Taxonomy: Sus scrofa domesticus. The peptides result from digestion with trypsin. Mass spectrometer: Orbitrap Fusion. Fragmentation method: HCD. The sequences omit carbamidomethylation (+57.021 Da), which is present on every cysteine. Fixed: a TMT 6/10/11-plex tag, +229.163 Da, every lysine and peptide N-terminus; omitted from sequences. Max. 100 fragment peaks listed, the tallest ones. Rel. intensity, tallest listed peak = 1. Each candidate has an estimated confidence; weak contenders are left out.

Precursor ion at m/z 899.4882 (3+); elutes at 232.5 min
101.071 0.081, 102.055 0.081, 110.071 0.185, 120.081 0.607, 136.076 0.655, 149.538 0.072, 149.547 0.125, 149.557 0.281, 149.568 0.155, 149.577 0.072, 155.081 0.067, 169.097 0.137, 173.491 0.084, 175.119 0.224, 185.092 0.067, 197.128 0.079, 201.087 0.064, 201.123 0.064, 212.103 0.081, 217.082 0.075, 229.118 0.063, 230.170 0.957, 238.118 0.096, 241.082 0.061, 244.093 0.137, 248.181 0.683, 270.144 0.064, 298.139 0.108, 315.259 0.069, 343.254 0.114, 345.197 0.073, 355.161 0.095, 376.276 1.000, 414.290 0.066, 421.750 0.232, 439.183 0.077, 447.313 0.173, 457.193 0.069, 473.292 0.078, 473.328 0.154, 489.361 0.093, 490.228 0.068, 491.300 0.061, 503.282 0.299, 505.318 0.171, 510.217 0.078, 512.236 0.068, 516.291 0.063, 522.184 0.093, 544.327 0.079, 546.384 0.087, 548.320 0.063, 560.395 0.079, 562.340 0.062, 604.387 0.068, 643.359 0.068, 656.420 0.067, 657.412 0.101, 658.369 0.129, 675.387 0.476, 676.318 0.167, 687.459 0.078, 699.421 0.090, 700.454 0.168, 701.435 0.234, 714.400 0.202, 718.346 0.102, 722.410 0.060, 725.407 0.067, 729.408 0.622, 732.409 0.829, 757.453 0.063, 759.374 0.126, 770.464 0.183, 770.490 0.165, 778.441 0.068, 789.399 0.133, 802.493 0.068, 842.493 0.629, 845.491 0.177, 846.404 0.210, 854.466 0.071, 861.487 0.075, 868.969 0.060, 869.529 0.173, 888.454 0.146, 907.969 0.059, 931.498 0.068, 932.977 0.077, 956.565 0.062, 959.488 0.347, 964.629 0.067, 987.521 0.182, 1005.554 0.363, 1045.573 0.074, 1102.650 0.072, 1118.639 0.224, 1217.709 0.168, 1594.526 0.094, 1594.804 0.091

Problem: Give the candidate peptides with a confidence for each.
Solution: GSVAGGAIYLVYDQDLLGPSDK
Assignment confidence: almost certain

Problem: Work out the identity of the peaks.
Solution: y1+ = 376.276 | y2+ = 491.300 | y4+ = 675.387 | y5+ = 732.409 | y6+ = 845.491 | b3+ = 473.292 | b4+ = 544.327 | b6+ = 658.369 | b7+ = 729.408 | b8+ = 842.493 | b9+ = 1005.554 | b10+ = 1118.639 | b11+ = 1217.709 | y5-H2O+ = 714.400 | internal YDQD = 522.184 | Q immonium = 101.071 | Y immonium = 136.076 | whole tag = 230.170

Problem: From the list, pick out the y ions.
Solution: y1, y2, y4, y5 and y6.